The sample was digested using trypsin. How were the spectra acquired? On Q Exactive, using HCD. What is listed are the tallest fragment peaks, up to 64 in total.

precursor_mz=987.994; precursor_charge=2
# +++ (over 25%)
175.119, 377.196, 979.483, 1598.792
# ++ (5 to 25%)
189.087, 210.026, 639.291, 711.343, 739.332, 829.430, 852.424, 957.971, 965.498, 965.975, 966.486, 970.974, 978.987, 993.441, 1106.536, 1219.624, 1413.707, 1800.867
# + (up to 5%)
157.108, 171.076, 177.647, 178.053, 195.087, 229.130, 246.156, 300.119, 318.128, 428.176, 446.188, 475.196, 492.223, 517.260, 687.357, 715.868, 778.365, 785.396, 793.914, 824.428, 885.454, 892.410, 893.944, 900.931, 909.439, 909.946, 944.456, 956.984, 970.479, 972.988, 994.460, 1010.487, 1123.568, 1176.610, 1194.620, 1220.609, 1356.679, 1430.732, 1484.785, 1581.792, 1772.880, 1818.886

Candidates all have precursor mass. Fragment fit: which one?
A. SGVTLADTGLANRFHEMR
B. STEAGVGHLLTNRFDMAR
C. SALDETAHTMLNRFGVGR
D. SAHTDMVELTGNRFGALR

B, which is STEAGVGHLLTNRFDMAR.

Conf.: secure, 99%
Peak assignments:
- 157.108: y_1-H2O
- 171.076: b_2-H2O
- 175.119: y_1
- 189.087: b_2
- 195.087: int(GH)
- 229.130: y_2-NH3
- 246.156: y_2
- 300.119: b_3-H2O
- 318.128: b_3
- 377.196: y_3
- 428.176: b_5-H2O
- 446.188: b_5
- 475.196: y_4-NH3
- 492.223: y_4
- 639.291: y_5
- 687.357: y_11++
- 711.343: a_8
- 715.868: y_12++
- 739.332: b_8
- 778.365: y_6-NH3
- 785.396: y_14-NH3++
- 793.914: y_14++
- 824.428: a_9
- 829.430: y_15++
- 852.424: b_9
- 892.410: y_7-NH3
- 893.944: y_16++
- 900.931: b_17++
- 909.439: y_7
- 965.498: b_10
- 978.987: parent-H2O++
- 979.483: parent-NH3++
- 1010.487: y_8
- 1106.536: y_9-NH3
- 1123.568: y_9
- 1219.624: y_10-NH3
- 1356.679: y_11-NH3
- 1413.707: y_12-NH3
- 1430.732: y_12
- 1598.792: b_15
- 1772.880: a_17
- 1800.867: b_17